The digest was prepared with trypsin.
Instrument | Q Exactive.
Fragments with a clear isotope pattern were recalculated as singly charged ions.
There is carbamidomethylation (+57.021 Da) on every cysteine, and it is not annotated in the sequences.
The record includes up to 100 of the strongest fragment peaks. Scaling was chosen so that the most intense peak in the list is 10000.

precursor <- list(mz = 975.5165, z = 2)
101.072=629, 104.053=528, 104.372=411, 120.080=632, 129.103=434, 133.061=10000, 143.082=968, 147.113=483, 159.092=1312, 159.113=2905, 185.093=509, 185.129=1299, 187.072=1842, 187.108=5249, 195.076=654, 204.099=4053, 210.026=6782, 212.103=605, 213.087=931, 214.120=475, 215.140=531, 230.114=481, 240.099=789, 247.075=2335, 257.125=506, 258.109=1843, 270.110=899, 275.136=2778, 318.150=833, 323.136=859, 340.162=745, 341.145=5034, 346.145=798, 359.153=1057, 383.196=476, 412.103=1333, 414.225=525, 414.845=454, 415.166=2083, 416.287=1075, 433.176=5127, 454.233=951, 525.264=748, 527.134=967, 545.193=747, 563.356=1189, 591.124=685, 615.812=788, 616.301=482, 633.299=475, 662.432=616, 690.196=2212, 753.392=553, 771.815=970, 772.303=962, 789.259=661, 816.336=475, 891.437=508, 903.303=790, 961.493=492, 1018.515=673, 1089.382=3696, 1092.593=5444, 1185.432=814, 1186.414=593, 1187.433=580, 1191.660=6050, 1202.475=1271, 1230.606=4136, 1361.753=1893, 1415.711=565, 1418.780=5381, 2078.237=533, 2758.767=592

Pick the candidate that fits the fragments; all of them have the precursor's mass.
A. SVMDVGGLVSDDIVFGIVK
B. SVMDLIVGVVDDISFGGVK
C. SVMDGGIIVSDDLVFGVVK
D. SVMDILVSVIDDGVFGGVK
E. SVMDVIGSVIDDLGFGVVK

A, namely SVMDVGGLVSDDIVFGIVK.

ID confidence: 99%
Ions assigned: 1191.660 y11, 1092.593 y10, 1418.780 y14, 187.108 b2, 433.176 b4, 159.113 a2, 415.166 b4-H2O, 1361.753 y13, 563.356 y5, 416.287 y4, 318.150 b3, 346.145 int. VMD, 120.080 imm. F, 662.432 y6, 104.053 imm. M, 147.113 y1, 214.120 int. VGG, 129.103 y1-H2O